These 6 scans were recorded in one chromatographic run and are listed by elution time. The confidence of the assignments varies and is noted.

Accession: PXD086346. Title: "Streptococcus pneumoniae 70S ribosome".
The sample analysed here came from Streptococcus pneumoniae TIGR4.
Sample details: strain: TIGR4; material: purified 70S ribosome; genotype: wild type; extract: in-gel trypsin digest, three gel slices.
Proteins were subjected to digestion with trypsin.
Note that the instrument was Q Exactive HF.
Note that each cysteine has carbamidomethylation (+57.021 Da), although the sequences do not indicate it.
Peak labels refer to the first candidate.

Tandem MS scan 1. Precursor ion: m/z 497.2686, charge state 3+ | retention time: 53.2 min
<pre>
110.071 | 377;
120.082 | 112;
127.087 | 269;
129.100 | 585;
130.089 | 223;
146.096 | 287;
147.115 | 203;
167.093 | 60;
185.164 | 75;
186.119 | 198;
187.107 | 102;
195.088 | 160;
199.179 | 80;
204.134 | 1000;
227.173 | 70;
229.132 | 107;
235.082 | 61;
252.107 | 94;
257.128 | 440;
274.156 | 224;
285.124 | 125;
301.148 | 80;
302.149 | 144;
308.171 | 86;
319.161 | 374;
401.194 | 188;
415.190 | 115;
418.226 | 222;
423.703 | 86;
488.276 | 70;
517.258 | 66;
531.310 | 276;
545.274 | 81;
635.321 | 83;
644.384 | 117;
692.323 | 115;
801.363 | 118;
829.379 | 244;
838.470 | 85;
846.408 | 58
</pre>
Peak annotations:
* 147.115 = y1
* 204.134 = y2
* 319.161 = y3
* 418.226 = y4
* 531.310 = y5
* 838.470 = y8
* 488.276 = y9^2
* 302.149 = b2
* 846.408 = b7
* 423.703 = b7^2
* 187.107 = y2-17
* 301.148 = y3-18
* 285.124 = b2-17
* 692.323 = b6-17
* 829.379 = b7-17
* 415.190 = b7-17^2
* 635.321 = b11-17^2
* 127.087 = a1
* 274.156 = a2
* 167.093 = int(HG-28)
* 195.088 = int(HG)
* 199.179 = int(IL-28)
* 227.173 = int(IL)
* 252.107 = int(NH)
* 308.171 = int(GHI)
* 110.071 = H immonium
* 120.082 = F immonium
Sequence: (+26.02)-QFVNHGHILVDGK [80%]; else anything else [20%]
Precursor neutral mass: 1488.784 Da

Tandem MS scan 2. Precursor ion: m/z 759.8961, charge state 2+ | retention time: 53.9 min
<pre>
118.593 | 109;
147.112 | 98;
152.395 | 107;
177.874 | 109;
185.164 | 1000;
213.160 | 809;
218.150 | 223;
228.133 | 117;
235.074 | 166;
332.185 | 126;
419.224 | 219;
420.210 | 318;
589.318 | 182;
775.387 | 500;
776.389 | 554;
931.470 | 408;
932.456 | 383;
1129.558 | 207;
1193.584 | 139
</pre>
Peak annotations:
* 147.112 = y1
* 218.150 = y2
* 420.210 = y4
* 776.389 = y8
* 932.456 = y10
* 213.160 = b2
* 1129.558 = y12-64
* 185.164 = a2
* 228.133 = int(LN)
Sequence: IVLNM(+15.99)GVGEAVSN(+0.98)AK [70%]; else IVLN(+0.98)M(+15.99)GVGEAVSNAK [15%]; else anything else [15%]
Positional isomers that this scan does not fully resolve.
Protein: Large ribosomal subunit protein uL5 (rplE, Q97SV1); Precursor neutral mass: 1517.778 Da

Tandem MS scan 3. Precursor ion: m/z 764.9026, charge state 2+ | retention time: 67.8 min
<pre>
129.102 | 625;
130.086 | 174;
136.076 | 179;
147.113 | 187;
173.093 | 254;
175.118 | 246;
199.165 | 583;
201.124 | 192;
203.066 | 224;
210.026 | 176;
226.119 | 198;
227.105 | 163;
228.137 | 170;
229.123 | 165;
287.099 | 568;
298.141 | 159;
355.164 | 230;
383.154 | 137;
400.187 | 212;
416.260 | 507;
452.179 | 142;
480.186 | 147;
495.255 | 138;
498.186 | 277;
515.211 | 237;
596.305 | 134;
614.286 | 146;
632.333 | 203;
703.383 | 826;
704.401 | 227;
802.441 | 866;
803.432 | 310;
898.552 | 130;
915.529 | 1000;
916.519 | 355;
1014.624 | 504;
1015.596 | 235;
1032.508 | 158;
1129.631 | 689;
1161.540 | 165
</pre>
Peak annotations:
* 175.118 = y1
* 416.260 = y4
* 632.333 = y6
* 703.383 = y7
* 802.441 = y8
* 915.529 = y9
* 1129.631 = y11
* 287.099 = b3
* 400.187 = b4
* 515.211 = b5
* 614.286 = b6
* 383.154 = b4-17
* 498.186 = b5-17
* 173.093 = int(AT)
* 228.137 = int(NL)
Sequence: N(+0.98)GNLDVLVATDVAAR [80%]; else NGN(+0.98)LDVLVATDVAAR [20%]
Positional isomers that this scan does not fully resolve.
Protein: DEAD-box ATP-dependent RNA helicase CshA (cshA, P0A4D7); Precursor neutral mass: 1527.791 Da

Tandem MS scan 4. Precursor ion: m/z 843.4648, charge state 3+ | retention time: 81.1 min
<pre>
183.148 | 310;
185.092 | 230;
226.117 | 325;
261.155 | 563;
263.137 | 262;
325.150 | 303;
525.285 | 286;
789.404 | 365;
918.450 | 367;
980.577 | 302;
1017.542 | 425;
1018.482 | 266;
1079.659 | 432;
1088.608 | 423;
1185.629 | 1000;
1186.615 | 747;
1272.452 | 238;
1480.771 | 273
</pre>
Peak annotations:
* 261.155 = y2
* 1017.542 = y9
* 1185.629 = y11
* 185.092 = b2
* 980.577 = b10
* 1079.659 = b11
* 263.137 = int(VY)
Sequence: SPGSTIKPLVVYTPAVEAGWTLNK [85%]; else anything else [15%]
Modified residues: none; Precursor neutral mass: 2527.373 Da

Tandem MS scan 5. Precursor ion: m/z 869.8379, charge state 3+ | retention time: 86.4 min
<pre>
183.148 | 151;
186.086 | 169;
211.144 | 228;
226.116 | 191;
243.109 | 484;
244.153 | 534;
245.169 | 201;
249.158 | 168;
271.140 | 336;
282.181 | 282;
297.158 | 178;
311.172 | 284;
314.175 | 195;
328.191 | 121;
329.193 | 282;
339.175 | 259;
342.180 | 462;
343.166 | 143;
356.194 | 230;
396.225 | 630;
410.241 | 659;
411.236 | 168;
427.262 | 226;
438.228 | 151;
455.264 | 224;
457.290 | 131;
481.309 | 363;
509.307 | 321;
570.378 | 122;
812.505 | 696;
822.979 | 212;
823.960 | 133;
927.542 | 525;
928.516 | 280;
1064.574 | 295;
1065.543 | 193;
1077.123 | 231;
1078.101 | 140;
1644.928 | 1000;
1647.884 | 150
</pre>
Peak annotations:
* 329.193 = y3
* 457.290 = y4
* 570.378 = y5
* 812.505 = y7
* 927.542 = y8
* 1064.574 = y9
* 1644.928 = y15
* 822.979 = y15^2
* 1077.123 = y20^2
* 271.140 = b3
* 342.180 = b4
* 455.264 = b5
* 438.228 = b5-17
* 243.109 = int(GNA)
* 282.181 = int(ALP)
* 356.194 = int(GNAL)
* 396.225 = int(NALP)
* 509.307 = int(PLANI)
Sequence: VGNALPLANIPVGTLIHN(+0.98)IELKPGR [90%]
Modified residues: deamidation on N18; Protein: Large ribosomal subunit protein uL2 (rplB, Q97SV2); Precursor neutral mass: 2606.492 Da

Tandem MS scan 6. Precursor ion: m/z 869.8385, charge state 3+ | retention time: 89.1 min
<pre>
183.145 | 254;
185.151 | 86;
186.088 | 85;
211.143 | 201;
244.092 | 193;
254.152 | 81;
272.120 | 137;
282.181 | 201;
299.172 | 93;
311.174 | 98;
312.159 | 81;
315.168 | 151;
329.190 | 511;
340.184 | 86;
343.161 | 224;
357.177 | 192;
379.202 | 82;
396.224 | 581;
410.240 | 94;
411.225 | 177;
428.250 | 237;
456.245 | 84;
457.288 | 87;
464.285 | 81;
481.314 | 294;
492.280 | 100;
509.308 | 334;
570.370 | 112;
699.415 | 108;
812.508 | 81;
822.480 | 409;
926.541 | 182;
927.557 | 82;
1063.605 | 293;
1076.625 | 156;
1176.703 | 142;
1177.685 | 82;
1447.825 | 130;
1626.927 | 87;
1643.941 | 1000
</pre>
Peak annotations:
* 329.190 = y3
* 457.288 = y4
* 570.370 = y5
* 699.415 = y6
* 812.508 = y7
* 926.541 = y8
* 1063.605 = y9
* 1176.703 = y10
* 1447.825 = y13
* 1643.941 = y15
* 822.480 = y15^2
* 1076.625 = y20^2
* 272.120 = b3
* 343.161 = b4
* 456.245 = b5
* 1626.927 = y15-17
* 315.168 = a4
* 428.250 = a5
* 186.088 = int(AN)
* 211.143 = int(LP)
* 244.092 = int(GN(+0.98)A)
* 254.152 = int(PVG)
* 282.181 = int(ALP)
* 299.172 = int(LAN)
* 357.177 = int(NIE)
* 396.224 = int(PLAN)
* 509.308 = int(PLANI)
Sequence: VGN(+0.98)ALPLANIPVGTLIHNIELKPGR [95%]
Modified residues: deamidation on N3; Protein: Large ribosomal subunit protein uL2 (rplB, Q97SV2); Precursor neutral mass: 2606.494 Da